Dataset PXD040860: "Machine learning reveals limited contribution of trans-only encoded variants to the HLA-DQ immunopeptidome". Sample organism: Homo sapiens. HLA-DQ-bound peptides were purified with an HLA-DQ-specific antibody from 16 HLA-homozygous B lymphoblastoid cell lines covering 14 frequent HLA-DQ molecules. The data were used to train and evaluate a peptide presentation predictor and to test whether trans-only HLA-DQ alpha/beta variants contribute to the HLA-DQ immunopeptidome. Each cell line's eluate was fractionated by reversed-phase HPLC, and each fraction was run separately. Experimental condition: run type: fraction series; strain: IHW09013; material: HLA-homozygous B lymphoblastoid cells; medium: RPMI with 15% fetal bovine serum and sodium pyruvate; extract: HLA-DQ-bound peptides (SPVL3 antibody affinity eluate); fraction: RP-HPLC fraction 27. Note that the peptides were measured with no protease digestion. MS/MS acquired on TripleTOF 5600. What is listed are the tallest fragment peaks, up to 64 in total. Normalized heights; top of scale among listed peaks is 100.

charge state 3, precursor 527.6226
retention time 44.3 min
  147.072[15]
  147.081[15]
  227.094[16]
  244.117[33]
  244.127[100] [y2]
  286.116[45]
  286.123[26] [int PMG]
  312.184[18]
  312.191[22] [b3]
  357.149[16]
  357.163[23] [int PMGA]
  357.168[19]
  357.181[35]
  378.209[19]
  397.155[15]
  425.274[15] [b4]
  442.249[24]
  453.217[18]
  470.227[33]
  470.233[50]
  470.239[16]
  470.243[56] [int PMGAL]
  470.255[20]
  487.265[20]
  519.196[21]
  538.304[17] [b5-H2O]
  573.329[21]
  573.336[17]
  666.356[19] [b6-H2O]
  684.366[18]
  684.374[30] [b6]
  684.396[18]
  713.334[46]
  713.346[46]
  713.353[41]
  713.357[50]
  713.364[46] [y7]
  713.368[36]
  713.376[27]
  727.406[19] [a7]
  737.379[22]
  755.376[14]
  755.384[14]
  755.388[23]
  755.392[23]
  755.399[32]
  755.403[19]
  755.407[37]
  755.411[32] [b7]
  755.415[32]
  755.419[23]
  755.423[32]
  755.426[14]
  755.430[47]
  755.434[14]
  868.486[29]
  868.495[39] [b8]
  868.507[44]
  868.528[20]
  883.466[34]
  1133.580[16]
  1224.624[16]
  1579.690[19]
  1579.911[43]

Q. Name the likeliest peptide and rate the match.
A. TPLLMQALPMGALPQ
Est. probability: 99%

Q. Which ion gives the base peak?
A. Ion: y2. m/z: 244.127. Corresponds to the last 2 residues (PQ), charge 1+.

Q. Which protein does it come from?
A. HLA class II histocompatibility antigen gamma chain (CD74, P04233), residues 111 to 125.

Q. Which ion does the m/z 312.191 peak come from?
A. m/z 312.191 is assigned as b3, that is, the first 3 residues (TPL), charge 1+.

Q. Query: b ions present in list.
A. b3, b4, b6, b7 and b8.